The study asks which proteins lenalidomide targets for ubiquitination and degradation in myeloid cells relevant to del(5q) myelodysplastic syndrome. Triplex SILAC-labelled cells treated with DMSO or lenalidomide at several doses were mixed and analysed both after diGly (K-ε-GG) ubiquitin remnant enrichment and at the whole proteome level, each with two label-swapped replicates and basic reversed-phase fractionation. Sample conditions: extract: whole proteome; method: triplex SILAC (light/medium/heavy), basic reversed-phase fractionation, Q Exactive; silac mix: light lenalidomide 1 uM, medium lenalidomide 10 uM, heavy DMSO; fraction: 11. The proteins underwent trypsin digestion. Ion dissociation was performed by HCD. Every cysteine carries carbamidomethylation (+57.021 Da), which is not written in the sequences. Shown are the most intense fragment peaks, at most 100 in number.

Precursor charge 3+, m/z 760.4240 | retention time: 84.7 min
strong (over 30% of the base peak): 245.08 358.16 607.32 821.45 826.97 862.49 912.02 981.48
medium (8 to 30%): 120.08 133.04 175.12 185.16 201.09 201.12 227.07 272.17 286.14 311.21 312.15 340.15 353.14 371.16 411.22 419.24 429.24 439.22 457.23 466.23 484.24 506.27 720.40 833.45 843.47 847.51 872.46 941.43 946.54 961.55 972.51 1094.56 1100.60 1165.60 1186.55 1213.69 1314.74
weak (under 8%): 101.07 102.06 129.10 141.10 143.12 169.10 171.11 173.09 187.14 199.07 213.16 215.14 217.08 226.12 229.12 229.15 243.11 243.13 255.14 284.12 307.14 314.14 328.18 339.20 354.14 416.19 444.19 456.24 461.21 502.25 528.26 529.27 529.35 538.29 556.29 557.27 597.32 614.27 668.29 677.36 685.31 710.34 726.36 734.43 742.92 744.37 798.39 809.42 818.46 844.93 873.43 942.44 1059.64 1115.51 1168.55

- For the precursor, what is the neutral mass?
  Take the m/z, subtract 1.00728, multiply what remains by 3, and you get 2278.250 Da.

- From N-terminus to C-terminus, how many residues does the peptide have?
  21 residues in total.

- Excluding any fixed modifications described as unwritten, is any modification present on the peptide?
  No, none.

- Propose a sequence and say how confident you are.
  EDLVVAPAGITLKEANEILQR, probability 99%

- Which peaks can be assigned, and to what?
  101.07: Imm-Q
102.06: a1
141.10: internal AP-CO
143.12: internal VA-CO
169.10: internal AP
171.11: internal VA
173.09: internal EA-CO
175.12: y1
185.16: internal LV-CO
187.14: internal IT-CO
201.09: internal EA
201.12: internal DL-CO
213.16: internal LV
215.14: internal IT
217.08: a2
226.12: internal PAG
227.07: b2-H2O
229.12: internal DL
243.13: internal EI
245.08: b2
328.18: internal DLV
339.20: internal VAPA
340.15: b3-H2O
358.16: b3
429.24: a4
439.22: b4-H2O
457.23: b4
529.35: y4
538.29: b5-H2O
556.29: b5
742.92: y13^2
818.46: y15-NH3^2
826.97: y15^2
843.47: y7
862.49: y16^2
912.02: y17^2
961.55: y18^2
972.51: y8
1100.60: y9
1213.69: y10
1314.74: y11

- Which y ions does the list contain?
  y1, y4, y7, y8, y9, y10, y11, y13, y15, y16, y17 and y18.

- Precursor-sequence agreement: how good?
  Theoretical m/z = 760.4250, thus error = -1.4 ppm.

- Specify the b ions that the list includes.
  b2, b3, b4 and b5.